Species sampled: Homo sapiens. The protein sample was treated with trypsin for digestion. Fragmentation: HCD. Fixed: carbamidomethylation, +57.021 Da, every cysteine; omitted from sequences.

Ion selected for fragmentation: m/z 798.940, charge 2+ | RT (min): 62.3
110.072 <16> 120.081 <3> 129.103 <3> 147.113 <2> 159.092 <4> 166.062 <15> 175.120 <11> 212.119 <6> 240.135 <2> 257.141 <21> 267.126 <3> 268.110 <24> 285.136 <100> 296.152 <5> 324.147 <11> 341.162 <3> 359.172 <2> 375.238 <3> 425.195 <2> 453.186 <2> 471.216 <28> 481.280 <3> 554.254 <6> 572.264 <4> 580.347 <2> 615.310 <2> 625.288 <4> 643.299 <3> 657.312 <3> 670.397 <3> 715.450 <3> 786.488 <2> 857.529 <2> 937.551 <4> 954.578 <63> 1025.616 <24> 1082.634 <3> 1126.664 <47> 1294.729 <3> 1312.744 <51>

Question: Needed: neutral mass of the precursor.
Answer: It is 1595.865 Da, since (m/z − 1.00728) × 2 gives that value.

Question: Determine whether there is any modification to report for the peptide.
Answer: None to report.

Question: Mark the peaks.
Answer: {"y(1)": 175.120, "y(3)": 375.238, "y(6)": 715.450, "y(7)": 786.488, "y(8)": 857.529, "y(9)": 954.578, "y(10)": 1025.616, "y(11)": 1126.664, "y(12)": 1312.744, "b(2)": 285.136, "b(3)": 471.216, "b(4)": 572.264, "b(5)": 643.299, "y(9)-NH3": 937.551, "y(12)-H2O": 1294.729, "b(2)-H2O": 267.126, "b(4)-H2O": 554.254, "b(5)-H2O": 625.288, "a(2)": 257.141, "a(5)": 615.310, "APA internal": 240.135, "HW-CO internal": 296.152, "HW internal": 324.147, "WTA-H2O internal": 341.162, "WTA internal": 359.172, "HWT internal": 425.195, "PAALQ internal": 481.280, "PAALQV internal": 580.347, "imm(H)": 110.072, "imm(F)": 120.081, "imm(W)": 159.092}

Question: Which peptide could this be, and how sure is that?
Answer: FHWTAPAALQVTVR - confident